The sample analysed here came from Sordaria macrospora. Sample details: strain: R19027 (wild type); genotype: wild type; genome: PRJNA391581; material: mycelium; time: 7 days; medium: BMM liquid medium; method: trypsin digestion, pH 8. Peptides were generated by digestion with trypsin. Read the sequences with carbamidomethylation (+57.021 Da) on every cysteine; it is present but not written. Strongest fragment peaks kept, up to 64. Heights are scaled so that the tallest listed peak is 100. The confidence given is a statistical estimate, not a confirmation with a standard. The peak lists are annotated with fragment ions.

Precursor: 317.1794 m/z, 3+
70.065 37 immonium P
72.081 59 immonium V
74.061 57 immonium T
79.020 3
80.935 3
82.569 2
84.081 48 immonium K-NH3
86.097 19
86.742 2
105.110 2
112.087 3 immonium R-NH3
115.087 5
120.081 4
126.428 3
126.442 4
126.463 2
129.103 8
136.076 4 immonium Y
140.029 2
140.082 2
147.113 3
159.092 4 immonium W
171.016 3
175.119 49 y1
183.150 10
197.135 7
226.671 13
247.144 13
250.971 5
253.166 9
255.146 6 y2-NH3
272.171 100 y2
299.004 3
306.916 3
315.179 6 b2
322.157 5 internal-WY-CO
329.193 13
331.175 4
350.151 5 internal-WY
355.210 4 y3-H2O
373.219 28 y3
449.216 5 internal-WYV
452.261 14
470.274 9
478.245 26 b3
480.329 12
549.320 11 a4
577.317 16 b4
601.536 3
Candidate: KWYVTPR [near certain, 99%]
Mods: none
Formula: C46H68N12O10
Share of listed intensity explained: 72%
Bond coverage: 5 of 6
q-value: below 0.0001
Protein: Phosphoribosylformylglycinamidine synthase (SMACR_03769, A0A8S8ZIR4)
Residues: 79-85
Species: Sordaria macrospora
Precursor neutral mass: 948.516 Da
Stretches of unproven order: K1-W2